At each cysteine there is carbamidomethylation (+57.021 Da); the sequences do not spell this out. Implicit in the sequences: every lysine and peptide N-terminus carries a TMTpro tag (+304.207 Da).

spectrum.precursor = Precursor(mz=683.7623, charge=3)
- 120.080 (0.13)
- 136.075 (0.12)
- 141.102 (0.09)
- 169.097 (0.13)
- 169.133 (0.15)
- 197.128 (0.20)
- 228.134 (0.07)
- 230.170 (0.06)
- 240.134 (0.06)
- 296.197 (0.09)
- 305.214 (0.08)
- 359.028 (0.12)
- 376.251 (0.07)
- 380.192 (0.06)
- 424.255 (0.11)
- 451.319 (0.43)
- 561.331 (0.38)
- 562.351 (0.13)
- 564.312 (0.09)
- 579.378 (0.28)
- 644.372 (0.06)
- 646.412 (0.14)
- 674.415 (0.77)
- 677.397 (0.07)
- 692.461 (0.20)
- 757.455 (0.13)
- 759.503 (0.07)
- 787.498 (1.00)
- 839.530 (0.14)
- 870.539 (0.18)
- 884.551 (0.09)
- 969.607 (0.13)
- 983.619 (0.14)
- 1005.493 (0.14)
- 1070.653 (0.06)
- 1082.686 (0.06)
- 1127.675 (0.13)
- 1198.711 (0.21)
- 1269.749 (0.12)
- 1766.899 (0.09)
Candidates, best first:
* AGQLLPVVQFLQK - near certain
PTMs: only the fixed ones; Elemental formula: C84[13C]14H163N19[15N]4O23; Monoisotopic mass: 2048.2643 Da; Bond coverage: 11 of 12; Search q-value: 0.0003; Source protein: Periodic tryptophan protein 2 homolog (Pwp2, Q8BU03); Residues: 838-850; Protein's organism: Mus musculus
What each peak is: b5 (787.50), b4 (674.42), y1 (451.32), b3 (561.33), y2 (579.38), y3 (692.46), PV internal (197.13), PV-CO internal (169.13), b7 (983.62), y4 (839.53), imm F (120.08), y2-NH3 (562.35), PVVQ internal (424.26), b6 (884.55), PVV internal (296.20), cleaved tag (305.21), VQ internal (228.13), a5 (759.50), b1 (376.25), b8 (1082.69)

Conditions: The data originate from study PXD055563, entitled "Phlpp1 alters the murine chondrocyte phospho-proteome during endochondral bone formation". The biological source of the sample is Mus musculus. Sample conditions: material: chondrocytes; extract: total protein (unenriched); fraction: 03. The protease used was trypsin. Spectra were acquired on Orbitrap Fusion Lumos.